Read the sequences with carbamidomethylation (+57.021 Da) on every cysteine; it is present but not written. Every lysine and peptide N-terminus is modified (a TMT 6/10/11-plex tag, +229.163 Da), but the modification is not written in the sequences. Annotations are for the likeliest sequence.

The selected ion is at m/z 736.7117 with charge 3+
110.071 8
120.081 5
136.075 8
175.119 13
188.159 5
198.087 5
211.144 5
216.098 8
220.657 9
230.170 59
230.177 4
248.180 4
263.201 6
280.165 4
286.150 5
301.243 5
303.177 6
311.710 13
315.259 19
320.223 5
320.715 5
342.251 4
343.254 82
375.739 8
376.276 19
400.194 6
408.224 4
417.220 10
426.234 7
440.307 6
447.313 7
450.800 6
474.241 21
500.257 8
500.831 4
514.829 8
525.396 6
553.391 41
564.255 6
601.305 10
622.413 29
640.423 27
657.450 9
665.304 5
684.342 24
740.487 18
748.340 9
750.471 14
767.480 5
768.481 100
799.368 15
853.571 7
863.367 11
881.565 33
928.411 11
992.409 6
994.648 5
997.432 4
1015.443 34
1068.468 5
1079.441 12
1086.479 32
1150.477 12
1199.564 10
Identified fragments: 175.119 [y1+], 303.177 [y2+], 417.220 [y3+], 564.255 [y4+], 665.304 [y5+], 343.254 [b1+], 440.307 [b2+], 553.391 [b3+], 640.423 [b4+], 768.481 [b5+], 881.565 [b6+], 994.648 [b7+], 286.150 [y2-NH3+], 400.194 [y3-NH3+], 500.257 [y4-CH4SO+], 601.305 [y5-CH4SO+], 748.340 [y6-CH4SO+], 863.367 [y7-CH4SO+], 992.409 [y8-CH4SO+], 1079.441 [y9-CH4SO+], 1150.477 [y10-CH4SO+], 622.413 [b4-H2O+], 750.471 [b5-H2O+], 315.259 [a1+], 525.396 [a3+], 740.487 [a5+], 853.571 [a6+], 198.087 [internal SQ-H2O], 211.144 [internal PL], 216.098 [internal SQ], 426.234 [internal PLSQ], 230.170 [cleaved tag]
Proposed sequence: IPLSQLLASEDM(+15.99)TM(+15.99)NQR
Estimated confidence: confident
Runners-up: none close
Modified residues: oxidation on M12 and oxidation on M14
Elemental formula: C89[13C]4H159N24[15N]O32S2
Theoretical neutral mass: 2207.1129 Da
Mass error: +0.2 ppm
Backbone bonds with an ion: 12 of 16
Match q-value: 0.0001
Measured neutral mass: 2207.113 Da
Order taken from the database: A8-M12

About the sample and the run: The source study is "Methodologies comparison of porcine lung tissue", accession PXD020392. The sample was taken from Sus scrofa domesticus. Sample conditions: material: lung tissue; tmt mix: control and hydrogen sulfide inhalation lung samples; fraction: fraction 4. enzyme=trypsin. Instrument used: Orbitrap Fusion Lumos. Fragmentation used: HCD.